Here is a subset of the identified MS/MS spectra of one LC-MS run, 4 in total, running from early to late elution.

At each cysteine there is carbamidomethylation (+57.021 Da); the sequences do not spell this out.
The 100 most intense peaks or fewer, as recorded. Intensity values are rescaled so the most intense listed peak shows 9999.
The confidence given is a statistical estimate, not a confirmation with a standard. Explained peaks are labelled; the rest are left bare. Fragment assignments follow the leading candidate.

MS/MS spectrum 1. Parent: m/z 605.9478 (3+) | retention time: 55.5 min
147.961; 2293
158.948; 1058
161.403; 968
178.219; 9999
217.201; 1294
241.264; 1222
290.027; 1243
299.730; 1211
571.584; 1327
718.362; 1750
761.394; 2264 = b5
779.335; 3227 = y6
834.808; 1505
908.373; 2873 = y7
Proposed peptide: K(gg)YLNQFENCCGLR
P(correct): 90%
Theoretical neutral mass: 1814.8192 Da
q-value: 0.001
Protein's organism: Homo sapiens

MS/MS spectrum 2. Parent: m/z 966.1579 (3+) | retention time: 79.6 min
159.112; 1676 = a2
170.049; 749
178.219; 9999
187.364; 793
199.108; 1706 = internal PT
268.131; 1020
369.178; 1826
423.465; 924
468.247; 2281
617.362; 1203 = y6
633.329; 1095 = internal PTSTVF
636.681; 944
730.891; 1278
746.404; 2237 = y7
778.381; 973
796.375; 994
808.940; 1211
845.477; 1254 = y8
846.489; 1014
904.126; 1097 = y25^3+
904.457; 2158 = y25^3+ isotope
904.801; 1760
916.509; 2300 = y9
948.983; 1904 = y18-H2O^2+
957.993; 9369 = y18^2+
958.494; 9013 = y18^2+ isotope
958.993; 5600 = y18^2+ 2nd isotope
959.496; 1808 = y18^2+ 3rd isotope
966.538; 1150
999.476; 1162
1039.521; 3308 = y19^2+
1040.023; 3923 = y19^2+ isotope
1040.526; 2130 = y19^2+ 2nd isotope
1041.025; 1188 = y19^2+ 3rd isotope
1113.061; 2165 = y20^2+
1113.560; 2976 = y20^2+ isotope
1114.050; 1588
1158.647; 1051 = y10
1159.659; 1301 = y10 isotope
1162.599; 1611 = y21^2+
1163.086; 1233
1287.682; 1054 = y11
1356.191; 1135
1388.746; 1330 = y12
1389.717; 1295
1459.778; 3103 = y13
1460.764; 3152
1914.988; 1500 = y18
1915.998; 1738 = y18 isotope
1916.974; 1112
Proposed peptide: SVPTSTVFYPSDGVATEK(gg)AVELAANTK
P(correct): 90%
Theoretical neutral mass: 2895.4502 Da
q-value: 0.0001
Protein's organism: Homo sapiens

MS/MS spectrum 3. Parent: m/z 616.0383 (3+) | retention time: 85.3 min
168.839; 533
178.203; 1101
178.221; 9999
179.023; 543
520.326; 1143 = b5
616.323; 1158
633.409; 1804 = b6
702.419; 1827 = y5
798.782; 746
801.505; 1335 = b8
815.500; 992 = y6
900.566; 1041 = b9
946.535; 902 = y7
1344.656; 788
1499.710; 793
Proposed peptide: HLGVILPAVMLALK(gg)EK
P(correct): 90%
Theoretical neutral mass: 1845.0910 Da
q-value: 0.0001
Protein's organism: Homo sapiens

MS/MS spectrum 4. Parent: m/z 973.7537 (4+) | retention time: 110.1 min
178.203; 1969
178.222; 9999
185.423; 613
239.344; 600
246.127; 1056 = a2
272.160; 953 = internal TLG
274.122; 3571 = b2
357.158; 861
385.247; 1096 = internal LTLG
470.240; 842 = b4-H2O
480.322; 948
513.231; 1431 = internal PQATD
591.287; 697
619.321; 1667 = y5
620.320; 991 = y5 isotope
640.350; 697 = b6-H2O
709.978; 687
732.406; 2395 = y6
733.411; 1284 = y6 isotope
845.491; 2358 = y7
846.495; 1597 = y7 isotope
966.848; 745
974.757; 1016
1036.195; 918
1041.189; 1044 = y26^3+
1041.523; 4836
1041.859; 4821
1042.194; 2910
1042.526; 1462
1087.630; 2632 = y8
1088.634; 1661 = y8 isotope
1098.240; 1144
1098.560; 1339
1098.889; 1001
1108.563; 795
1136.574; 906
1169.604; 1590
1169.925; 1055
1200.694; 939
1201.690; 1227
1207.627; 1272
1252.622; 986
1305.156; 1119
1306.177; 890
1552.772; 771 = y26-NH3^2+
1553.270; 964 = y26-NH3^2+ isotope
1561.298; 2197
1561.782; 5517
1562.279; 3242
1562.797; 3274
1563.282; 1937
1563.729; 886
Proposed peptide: LCLTLGIPQATDPDKTYELTTDNMLK(gg)ILAIEMR
P(correct): 90%
Theoretical neutral mass: 3890.9832 Da
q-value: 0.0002
Protein's organism: Homo sapiens

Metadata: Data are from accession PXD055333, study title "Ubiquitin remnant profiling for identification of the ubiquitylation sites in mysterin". Sample species: Homo sapiens. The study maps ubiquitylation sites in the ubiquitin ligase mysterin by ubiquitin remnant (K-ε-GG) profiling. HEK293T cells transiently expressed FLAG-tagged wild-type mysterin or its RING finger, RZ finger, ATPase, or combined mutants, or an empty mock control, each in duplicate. Sample details: strain: HEK293T; material: cells; genotype: mysterin RING finger and RZ finger mutant (H4014N/H4509A) overexpression; extract: K-ε-GG ubiquitin remnant peptide enrichment. Peptides were generated by digestion with trypsin. Instrument = Orbitrap Fusion Lumos; fragmentation = HCD.